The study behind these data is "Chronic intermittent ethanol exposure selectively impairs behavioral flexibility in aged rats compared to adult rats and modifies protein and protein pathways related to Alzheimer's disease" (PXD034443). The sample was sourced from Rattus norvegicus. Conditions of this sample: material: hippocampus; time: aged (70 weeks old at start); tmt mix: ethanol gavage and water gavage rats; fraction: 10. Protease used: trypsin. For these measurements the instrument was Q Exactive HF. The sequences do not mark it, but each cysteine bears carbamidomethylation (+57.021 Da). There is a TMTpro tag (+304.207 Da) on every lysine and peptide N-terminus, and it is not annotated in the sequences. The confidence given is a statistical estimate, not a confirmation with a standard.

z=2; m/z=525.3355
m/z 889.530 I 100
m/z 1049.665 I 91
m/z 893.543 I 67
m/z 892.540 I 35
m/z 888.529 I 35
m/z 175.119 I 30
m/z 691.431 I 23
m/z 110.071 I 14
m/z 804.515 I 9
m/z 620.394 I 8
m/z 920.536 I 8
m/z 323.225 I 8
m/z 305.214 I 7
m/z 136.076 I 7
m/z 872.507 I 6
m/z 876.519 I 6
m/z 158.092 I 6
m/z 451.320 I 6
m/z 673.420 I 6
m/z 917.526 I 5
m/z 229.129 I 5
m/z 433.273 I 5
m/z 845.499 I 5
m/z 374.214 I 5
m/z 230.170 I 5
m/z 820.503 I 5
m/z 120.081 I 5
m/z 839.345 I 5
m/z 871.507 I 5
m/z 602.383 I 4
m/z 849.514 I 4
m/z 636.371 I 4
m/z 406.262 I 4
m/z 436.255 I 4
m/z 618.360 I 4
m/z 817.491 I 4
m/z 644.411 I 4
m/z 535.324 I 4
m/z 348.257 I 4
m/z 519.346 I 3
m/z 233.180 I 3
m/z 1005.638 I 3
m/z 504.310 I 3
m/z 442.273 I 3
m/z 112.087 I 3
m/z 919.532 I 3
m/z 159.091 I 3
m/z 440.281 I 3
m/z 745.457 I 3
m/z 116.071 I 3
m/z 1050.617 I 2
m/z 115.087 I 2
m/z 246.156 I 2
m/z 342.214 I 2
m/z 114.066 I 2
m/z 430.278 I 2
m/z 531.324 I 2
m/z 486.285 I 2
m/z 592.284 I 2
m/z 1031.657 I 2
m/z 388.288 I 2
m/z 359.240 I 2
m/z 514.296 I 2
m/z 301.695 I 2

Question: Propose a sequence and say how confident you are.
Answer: TLTALAR
Assignment confidence: almost certain, 99%

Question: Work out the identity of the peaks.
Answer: 175.12 y_1 | 246.16 y_2 | 359.24 y_3 | 430.28 y_4 | 531.32 y_5 | 644.41 y_6 | 406.26 b_1 | 519.35 b_2 | 620.39 b_3 | 691.43 b_4 | 804.52 b_5 | 158.09 y_1-NH3 | 229.13 y_2-NH3 | 342.21 y_3-NH3 | 514.30 y_5-NH3 | 602.38 b_3-H2O | 673.42 b_4-H2O | 1049.67 precursor | 112.09 imm R-NH3 | 305.21 cleaved tag

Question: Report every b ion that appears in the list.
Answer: b1, b2, b3, b4 and b5.

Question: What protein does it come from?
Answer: Importin 4 (Predicted), isoform CRA_b (Ipo4, A6KH24), residues 183 to 189.

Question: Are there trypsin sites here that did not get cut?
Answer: The peptide contains none.

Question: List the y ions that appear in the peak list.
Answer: y1, y2, y3, y4, y5 and y6.